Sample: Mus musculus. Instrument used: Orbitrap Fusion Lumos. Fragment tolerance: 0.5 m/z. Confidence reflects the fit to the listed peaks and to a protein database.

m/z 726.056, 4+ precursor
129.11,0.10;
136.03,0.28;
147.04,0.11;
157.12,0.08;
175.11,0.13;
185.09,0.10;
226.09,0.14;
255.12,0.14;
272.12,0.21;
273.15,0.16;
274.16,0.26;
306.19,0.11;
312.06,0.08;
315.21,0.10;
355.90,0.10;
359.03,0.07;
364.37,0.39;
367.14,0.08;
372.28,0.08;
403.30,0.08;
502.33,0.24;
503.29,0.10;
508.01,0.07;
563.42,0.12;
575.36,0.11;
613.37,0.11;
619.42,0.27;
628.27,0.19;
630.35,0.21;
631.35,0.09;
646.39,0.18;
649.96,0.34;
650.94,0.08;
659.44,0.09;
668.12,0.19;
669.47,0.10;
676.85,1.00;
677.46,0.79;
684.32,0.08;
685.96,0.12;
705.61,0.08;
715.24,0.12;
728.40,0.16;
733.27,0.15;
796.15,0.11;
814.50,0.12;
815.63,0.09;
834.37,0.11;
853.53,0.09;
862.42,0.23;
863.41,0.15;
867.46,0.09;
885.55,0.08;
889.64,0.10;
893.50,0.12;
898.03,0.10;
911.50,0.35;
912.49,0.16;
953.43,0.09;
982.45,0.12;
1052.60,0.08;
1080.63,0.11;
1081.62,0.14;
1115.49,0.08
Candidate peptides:
#1 SRDESASETST(ph)PSEHS(ph)AAPSPQVEVR (confidence 25%)
#2 SRDESASETS(ph)T(ph)PSEHSAAPSPQVEVR (confidence 15%)
#3 SRDESASETST(ph)PS(ph)EHSAAPSPQVEVR (confidence 15%)
#4 SRDESASETS(ph)TPSEHS(ph)AAPSPQVEVR (confidence 10%)
The doubt is over which residue is modified.
Measured neutral mass: 2900.195 Da
Assignments under the best match: 157.12: y1-H2O, 175.11: y1, 226.09: b2-H2O, 274.16: y2, 359.03: b3, 364.37: y6^2+, 367.14: b7^2+, 403.30: y3, 502.33: y4, 503.29: y4 13C, 575.36: b5, 613.37: y5-NH3, 628.27: b6-H2O, 630.35: y5, 631.35: y5 13C, 646.39: b6, 659.44: b13-H3PO4^2+, 733.27: b7, 814.50: y7, 834.37: a8, 862.42: b8, 863.41: b8 13C, 893.50: y8-H2O, 911.50: y8, 912.49: y8 13C, 982.45: y9, 1115.49: y21-H3PO4^2+